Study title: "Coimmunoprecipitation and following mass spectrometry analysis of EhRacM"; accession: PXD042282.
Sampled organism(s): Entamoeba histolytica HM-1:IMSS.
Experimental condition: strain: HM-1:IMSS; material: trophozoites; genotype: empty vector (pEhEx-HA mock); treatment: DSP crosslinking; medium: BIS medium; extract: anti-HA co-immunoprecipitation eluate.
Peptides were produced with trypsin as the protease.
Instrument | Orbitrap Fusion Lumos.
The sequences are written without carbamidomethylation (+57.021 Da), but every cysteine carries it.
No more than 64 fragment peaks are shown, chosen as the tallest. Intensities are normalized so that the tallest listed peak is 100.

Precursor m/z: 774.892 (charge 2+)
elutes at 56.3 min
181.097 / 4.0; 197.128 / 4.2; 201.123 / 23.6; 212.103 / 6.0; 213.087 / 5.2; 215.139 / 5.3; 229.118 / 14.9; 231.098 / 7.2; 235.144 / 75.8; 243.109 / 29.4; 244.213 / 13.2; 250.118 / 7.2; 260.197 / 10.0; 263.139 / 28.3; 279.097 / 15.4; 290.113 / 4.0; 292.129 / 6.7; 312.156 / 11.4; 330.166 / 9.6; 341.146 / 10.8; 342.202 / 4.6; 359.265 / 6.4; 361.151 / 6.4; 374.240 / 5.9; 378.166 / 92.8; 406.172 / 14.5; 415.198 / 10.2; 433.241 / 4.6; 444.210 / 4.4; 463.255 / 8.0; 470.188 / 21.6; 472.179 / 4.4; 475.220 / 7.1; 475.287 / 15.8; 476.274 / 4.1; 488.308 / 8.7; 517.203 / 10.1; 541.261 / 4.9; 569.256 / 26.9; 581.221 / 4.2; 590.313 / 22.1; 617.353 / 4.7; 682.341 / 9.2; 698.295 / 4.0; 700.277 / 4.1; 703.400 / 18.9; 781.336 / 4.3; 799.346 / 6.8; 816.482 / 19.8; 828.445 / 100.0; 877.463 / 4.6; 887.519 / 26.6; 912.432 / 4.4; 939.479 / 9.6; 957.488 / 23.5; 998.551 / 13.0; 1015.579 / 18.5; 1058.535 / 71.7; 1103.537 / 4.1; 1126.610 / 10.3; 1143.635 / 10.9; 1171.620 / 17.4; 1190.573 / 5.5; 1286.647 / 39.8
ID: VYDITEPNEEVIK
Match confidence: 0.99
Other candidates: none
Elemental formula: C69H109N15O25; Explained intensity: 66%; Bonds covered: 9 of 12; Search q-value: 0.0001; Observed mass: 1547.769 Da
Matched peaks:
int(IT-H2O) 197.128
int(DI-CO) 201.123
int(PN) 212.103
int(TE-H2O) 213.087
int(IT) 215.139
int(DI) 229.118
int(TE) 231.098
a(2) 235.144
y(2) 260.197
b(2) 263.139
int(YD) 279.097
int(DIT-H2O) 312.156
int(DIT) 330.166
int(EPN) 341.146
int(EVI) 342.202
y(3) 359.265
b(3) 378.166
int(EPNE) 470.188
y(4) 488.308
int(PNEEV) 569.256
y(5) 617.353
int(PNEEVI) 682.341
y(7) 828.445
y(8)-H2O 939.479
y(8) 957.488
y(9) 1058.535
y(10) 1171.620
y(11) 1286.647